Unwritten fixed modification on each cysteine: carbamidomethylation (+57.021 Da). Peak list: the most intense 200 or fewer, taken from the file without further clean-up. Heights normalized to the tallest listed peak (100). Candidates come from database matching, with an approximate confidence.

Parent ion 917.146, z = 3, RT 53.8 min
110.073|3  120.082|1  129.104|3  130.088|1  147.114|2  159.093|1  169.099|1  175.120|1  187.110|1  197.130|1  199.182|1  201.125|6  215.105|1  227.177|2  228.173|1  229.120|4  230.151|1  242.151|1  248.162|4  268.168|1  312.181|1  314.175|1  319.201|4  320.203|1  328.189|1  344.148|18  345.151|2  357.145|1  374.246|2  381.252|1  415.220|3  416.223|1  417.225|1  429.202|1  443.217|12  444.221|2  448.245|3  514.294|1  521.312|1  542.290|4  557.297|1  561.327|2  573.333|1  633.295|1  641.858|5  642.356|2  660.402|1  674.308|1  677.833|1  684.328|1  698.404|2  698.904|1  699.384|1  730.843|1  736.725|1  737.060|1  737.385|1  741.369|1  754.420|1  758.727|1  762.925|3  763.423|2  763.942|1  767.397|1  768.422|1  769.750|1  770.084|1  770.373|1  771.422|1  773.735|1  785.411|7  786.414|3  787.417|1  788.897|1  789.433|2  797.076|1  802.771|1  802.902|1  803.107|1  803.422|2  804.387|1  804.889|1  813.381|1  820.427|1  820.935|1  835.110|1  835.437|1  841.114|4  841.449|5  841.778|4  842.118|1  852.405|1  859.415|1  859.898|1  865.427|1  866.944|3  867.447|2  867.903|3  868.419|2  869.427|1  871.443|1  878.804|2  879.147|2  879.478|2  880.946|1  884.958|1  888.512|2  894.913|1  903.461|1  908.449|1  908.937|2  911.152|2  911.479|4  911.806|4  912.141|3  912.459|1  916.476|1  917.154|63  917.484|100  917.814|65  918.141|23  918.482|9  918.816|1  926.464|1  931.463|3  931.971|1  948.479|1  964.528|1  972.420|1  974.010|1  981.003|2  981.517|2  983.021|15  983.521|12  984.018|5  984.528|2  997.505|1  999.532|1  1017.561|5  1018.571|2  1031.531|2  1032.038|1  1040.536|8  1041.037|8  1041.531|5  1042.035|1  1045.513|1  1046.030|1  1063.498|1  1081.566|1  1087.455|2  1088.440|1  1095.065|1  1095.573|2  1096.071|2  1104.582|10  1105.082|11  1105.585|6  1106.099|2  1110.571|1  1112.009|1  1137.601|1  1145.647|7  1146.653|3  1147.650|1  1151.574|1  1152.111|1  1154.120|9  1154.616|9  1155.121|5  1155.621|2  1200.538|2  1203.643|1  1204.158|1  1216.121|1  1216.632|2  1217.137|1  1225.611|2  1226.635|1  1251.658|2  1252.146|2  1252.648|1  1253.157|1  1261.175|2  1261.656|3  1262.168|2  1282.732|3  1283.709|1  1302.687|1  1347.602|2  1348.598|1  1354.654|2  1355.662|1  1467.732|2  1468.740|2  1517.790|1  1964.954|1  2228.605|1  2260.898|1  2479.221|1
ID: DIDVVKDPVEDELHKEVEVIEATK
Estimated probability: 0.99
Explained intensity: 87%
Bonds covered: 22 of 23
From protein: Tektin-2 (TEKT2, Q9UIF3)
Species: Homo sapiens
Measured neutral mass: 2748.416 Da
Ion assignments: 147.114 y1+, 248.162 y2+, 319.201 y3+, 448.245 y4+, 561.327 y5+, 660.402 y6+, 789.433 y7+, 888.512 y8+, 1017.561 y9+, 1145.647 y10+, 573.333 y10++, 1282.732 y11+, 641.858 y11++, 698.404 y12++, 762.925 y13++, 820.427 y14++, 884.958 y15++, 983.021 y17++, 1040.536 y18++, 1104.582 y19++, 1154.120 y20++, 1203.643 y21++, 802.771 y21+++, 1261.175 y22++, 841.114 y22+++, 878.804 y23+++, 229.120 b2+, 344.148 b3+, 443.217 b4+, 542.290 b5+, 785.411 b7+, 981.517 b9+, 1110.571 b10+, 1225.611 b11+, 1354.654 b12+, 677.833 b12++, 1467.732 b13+, 802.902 b14++, 866.944 b15++, 931.463 b16++, 981.003 b17++, 1045.513 b18++, 1095.065 b19++, 1216.121 b21++, 1251.658 b22++, 129.104 y1-H2O+, 130.088 y1-NH3+, 230.151 y2-H2O+, 771.422 y7-H2O+, 999.532 y9-H2O+, 754.420 y13-NH3++, 974.010 y17-H2O++, 1031.531 y18-H2O++, 1095.573 y19-H2O++, 767.397 b7-H2O+, 865.427 b8-NH3+, 201.125 a2+, 415.220 a4+, 514.294 a5+, 911.152 parent-H2O+++, 917.154 parent+++, 187.110 int(DV-CO), 197.130 int(PV), 215.105 int(DV), 228.173 int(VK), 314.175 int(DVV), 328.189 int(IDV), 110.073 imm H, 320.203 y3+ 13C, 345.151 b3+ 13C, 416.223 a4+ 13C, 444.221 b4+ 13C, 642.356 y11++ 13C, 698.904 y12++ 13C, 763.423 y13++ 13C, 786.414 b7+ 13C, 787.417 b7+ 13C2, 803.107 y21+++ 13C, 820.935 y14++ 13C, 841.449 y22+++ 13C, 841.778 y22+++ 13C2, 842.118 y22+++ 13C3, 867.447 b15++ 13C, 911.479 parent-H2O+++ 13C, 911.806 parent-H2O+++ 13C2, 912.141 parent-H2O+++ 13C3, 917.484 parent+++ 13C, 917.814 parent+++ 13C2, 918.141 parent+++ 13C3, 931.971 b16++ 13C, 983.521 y17++ 13C, 984.018 y17++ 13C2, 984.528 y17++ 13C3, 1018.571 y9+ 13C, 1032.038 y18-H2O++ 13C, 1041.037 y18++ 13C, 1041.531 y18++ 13C2, 1042.035 y18++ 13C3, 1096.071 y19-H2O++ 13C, 1105.082 y19++ 13C, 1105.585 y19++ 13C2, 1146.653 y10+ 13C, 1147.650 y10+ 13C2, 1154.616 y20++ 13C, 1155.121 y20++ 13C2, 1155.621 y20++ 13C3, 1216.632 b21++ 13C, 1217.137 b21++ 13C2, 1355.662 b12+ 13C, 1468.740 b13+ 13C

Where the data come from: The sample was sourced from Homo sapiens. Digestion was done with trypsin. Fragmentation mode: HCD.